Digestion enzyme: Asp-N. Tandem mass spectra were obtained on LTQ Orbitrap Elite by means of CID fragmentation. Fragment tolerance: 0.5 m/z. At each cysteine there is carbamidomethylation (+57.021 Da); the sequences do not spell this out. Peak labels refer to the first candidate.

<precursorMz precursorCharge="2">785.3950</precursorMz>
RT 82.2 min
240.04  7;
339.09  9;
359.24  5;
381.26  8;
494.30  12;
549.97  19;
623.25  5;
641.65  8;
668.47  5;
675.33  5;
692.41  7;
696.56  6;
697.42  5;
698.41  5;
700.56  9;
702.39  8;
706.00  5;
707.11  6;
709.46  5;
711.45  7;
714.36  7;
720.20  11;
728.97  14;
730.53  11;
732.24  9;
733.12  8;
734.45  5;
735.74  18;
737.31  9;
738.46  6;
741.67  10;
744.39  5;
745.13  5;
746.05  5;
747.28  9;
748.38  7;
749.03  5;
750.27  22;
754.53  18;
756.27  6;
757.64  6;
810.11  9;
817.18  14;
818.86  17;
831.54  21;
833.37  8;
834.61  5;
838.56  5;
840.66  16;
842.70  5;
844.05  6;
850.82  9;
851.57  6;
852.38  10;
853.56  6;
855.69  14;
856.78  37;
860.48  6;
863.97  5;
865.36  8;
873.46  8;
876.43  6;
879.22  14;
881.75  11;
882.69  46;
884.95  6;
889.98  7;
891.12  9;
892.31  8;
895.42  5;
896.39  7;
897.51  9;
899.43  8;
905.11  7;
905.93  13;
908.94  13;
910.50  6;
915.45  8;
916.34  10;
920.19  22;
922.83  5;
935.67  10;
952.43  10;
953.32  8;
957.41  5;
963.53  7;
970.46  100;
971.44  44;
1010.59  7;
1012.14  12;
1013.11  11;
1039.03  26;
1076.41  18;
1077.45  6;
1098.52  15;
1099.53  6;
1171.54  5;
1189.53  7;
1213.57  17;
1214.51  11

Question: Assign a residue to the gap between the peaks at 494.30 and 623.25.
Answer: A gap of 128.95 fits glutamate (E), residue mass 129.04.

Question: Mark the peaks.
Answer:
  381.26 y3 +FSK
  494.30 y4 +L
  623.25 y5 +E
  873.46 y7 +SY
  970.46 y8 +P
  1098.52 y9 +K
  549.97 y9++
  1213.57 y10 +D
  700.56 y12++ +SV
  728.97 y13++ +G
  1076.41 b10
  1189.53 b11 +L
  952.43 y8-H2O
  240.04 b3-H2O
  339.09 b4-H2O
  1171.54 b11-H2O
  953.32 y8-H2O 13C
  971.44 y8 13C
  1077.45 b10 13C
  1099.53 y9 13C
  1214.51 y10 13C

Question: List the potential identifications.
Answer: (ac)-AGSVDKPSYELFSK (prob. 99%)

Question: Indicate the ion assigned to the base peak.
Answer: m/z 970.46: y8, the last 8 residues (PSYELFSK), charge 1+.